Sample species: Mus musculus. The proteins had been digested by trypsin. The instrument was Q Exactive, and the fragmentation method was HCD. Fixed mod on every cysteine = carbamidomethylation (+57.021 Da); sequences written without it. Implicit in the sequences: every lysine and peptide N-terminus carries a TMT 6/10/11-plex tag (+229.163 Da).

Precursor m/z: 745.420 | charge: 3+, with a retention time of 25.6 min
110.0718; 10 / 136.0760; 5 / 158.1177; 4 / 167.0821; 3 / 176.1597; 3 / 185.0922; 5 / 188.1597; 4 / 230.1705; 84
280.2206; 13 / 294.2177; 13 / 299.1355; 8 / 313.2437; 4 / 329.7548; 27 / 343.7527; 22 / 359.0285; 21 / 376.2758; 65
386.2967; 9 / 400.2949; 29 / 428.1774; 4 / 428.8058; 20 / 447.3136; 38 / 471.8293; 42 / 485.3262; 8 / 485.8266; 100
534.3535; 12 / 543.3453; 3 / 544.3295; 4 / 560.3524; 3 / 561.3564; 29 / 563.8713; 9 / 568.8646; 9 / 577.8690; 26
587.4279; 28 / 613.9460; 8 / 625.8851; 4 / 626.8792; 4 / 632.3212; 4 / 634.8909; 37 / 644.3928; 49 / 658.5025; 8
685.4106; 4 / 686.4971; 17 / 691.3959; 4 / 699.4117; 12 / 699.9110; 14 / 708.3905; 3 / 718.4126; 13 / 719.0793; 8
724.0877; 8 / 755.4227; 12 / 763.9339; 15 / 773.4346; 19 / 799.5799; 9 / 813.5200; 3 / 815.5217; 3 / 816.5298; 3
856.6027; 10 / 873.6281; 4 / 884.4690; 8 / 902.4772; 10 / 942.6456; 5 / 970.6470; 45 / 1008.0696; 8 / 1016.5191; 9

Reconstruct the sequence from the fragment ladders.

Neutral mass 2233.238 Da (precursor m/z 745.420, 3+).

For the y series, read from the C-terminus and start from water plus a proton (19.018):
y1 376.2758: +357.2580 = K(+229.16)
y2 447.3136: +71.0378 = A
y3 561.3564: +114.0428 = N
y4 708.3905: +147.0341 = M(+15.99)
The whole peptide (MH+) lies 1525.85 above the last y ion, matching a gap of unknown composition

Reading from the N-terminal end, the b series starts at a proton (1.007):
b1 587.4279: +586.4206 = K(+229.16) with the terminal +229.16
b2 686.4971: +99.0692 = V
b3 799.5799: +113.0828 = L/I
b4 856.6027: +57.0228 = G
b5 970.6470: +114.0443 = N

From b 970.6470, y 708.3905 and the neutral mass: 556.22 = a gap of unknown composition

So far the sequence reads KVLGN{556.22}M[Oxidation]NAK, with masses in place of the unread parts. Leu and Ile weigh the same, so both are written L.

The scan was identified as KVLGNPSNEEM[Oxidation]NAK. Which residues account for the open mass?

The gap of 556.22 is PSNEE, calculated 556.213.
Calculated mass 2233.235 Da; observed 2233.238 Da.

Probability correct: 99%
Labelled peaks:
m/z 167.08: internal-PS-H2O
m/z 185.09: internal-PS
m/z 230.17: cleaved tag
m/z 294.22: b1 2+
m/z 299.14: internal-NPS
m/z 343.75: b2 2+
m/z 376.28: y1
m/z 400.29: b3 2+
m/z 428.18: internal-PSNE
m/z 428.81: b4 2+
m/z 447.31: y2
m/z 485.83: b5 2+
m/z 534.35: b6 2+
m/z 543.35: y3-H2O
m/z 544.33: y3-NH3
m/z 561.36: y3
m/z 568.86: b7-H2O 2+
m/z 577.87: b7 2+
m/z 587.43: b1
m/z 625.89: b8-H2O 2+
m/z 634.89: b8 2+
m/z 644.39: y4-CH4SO
m/z 658.50: a2
m/z 686.50: b2
m/z 699.41: b9 2+
m/z 699.91: b9 2+ iso1
m/z 708.39: y4
m/z 724.09: parent-CH4SO 3+
m/z 755.42: b10-NH3 2+
m/z 763.93: b10 2+
m/z 773.43: y5-CH4SO
m/z 799.58: b3
m/z 856.60: b4
m/z 902.48: y6-CH4SO
m/z 942.65: a5
m/z 970.65: b5
m/z 1016.52: y7-CH4SO